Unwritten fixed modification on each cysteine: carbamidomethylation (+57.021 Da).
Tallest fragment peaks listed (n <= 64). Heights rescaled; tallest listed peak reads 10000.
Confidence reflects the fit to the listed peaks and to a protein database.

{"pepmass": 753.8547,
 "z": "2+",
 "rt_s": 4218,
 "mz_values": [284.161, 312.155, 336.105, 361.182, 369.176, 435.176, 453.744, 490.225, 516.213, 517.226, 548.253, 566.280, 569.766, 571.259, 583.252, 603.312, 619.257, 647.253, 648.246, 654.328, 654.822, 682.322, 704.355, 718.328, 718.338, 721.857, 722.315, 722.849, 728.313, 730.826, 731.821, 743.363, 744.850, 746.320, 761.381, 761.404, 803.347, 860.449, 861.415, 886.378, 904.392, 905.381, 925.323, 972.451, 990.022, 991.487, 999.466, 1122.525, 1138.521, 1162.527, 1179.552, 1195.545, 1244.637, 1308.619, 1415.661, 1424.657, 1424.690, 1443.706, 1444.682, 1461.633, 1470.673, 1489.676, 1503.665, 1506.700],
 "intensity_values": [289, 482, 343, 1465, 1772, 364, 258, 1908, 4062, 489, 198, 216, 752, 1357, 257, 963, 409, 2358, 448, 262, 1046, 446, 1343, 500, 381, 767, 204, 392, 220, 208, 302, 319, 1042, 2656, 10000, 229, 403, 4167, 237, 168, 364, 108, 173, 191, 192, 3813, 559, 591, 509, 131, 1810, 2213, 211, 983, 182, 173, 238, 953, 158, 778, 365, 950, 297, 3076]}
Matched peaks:
ion	m/z
y3 +EGR	361.182
y4 +E	490.225
y5 +L	603.312
y6 +T	704.355
y7 +G	761.381
y8 +V	860.449
y9 +M	991.487
y10 +M	1122.525
y11 +G	1179.552
b5	516.213
b6 +M	647.253
b7 +V	746.320
b8 +G	803.347
b9 +T	904.392
y7-H2O	743.363
y11-NH3	1162.527
b7-H2O	728.313
b9-H2O	886.378
b10-H2O	999.466
a6	619.257
a7	718.328
parent-H2O^2+	744.850
parent	1506.700
Peptide call: (+27.99)-GELGMMVGTLEEGR 0.85 or none of these 0.15
Mods: formylation on the N-terminus
Calculated mass: 1505.6854 Da
Precursor error: +6.3 ppm
Residues whose order the peaks leave open: G1-L3, E12-R14

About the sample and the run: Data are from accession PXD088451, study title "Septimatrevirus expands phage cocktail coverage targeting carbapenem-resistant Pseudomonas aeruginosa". The proteins had been digested by trypsin. Acquisition was done on timsTOF HT.